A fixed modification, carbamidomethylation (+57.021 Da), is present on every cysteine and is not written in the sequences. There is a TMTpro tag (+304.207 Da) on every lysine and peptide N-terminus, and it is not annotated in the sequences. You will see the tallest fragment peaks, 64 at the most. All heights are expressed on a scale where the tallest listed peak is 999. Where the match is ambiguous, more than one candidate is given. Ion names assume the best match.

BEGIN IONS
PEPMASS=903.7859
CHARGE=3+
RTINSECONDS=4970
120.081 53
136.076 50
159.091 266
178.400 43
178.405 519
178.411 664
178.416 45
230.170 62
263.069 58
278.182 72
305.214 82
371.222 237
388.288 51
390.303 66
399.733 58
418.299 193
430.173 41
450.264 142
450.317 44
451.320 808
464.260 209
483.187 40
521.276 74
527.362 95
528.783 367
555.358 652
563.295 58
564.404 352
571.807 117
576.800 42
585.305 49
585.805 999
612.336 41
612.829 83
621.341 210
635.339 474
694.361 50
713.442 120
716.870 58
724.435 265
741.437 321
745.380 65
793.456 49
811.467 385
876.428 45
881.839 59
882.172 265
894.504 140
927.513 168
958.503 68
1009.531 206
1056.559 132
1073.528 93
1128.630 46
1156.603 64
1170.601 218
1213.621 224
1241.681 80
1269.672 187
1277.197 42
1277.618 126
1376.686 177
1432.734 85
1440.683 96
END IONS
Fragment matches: y1 +K (451.320), y2 +I (564.404), y3 +C (724.435), y4 +S (811.467), y5 +M[+15.9949] (958.503), y6 +D (1073.528), y8 +GF (1277.618), y9 +Y (1440.683), b1 +I (418.299), b2 +H (555.358), b2++ (278.182), b3 +W (741.437), b3++ (371.222), b4 +W (927.513), b4++ (464.260), b5 +E (1056.559), b5++ (528.783), b6 +N (1170.601), b6++ (585.805), b7 +V (1269.672), b7++ (635.339), b8 +Y (1432.734), b8++ (716.870), b9++ +G (745.380), b11++ +FD (876.428), y4-H2O (793.456), y5-CH4SO (894.504), y6-CH4SO (1009.531), y7-CH4SO (1156.603), y8-CH4SO (1213.621), y9-CH4SO (1376.686), b6-H2O++ (576.800), a1 (390.303), a2 (527.362), a3 (713.442), a7 (1241.681), internal-DM[+15.9949] (263.069), internal-WEN (430.173), internal-YGFD (483.187), imm. F (120.081), imm. Y (136.076), imm. W (159.091), cleaved tag (305.214)
Proposed peptide: IHWWENVYGFDM[+15.9949]SCIK
Confidence: 0.99
Alternative assignments: none
PTMs: oxidation on M12; Molecular formula: C113[13C]14H183N25[15N]4O32S2; Calculated monoisotopic mass: 2708.3376 Da; Intensity explained: 76%; Cleavages seen: 15 of 15; Protein: Protein arginine N-methyltransferase 1 (PRMT1, Q99873); Taxon: Homo sapiens; Residues the ladder does not order: none

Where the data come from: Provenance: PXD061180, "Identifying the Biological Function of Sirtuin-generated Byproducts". The sample comes from Homo sapiens. Sample details: strain: HCT116; material: cell lysate; extract: soluble fraction after 48-58 °C heat gradient; multiplexed treatments: water control, O-acetyl-ADP-ribose, ADP-ribose, nicotinamide, NAD, AMP (1 mM each). The enzyme used for digestion was trypsin. The instrument in this experiment was Orbitrap Fusion Lumos; ions were fragmented by HCD.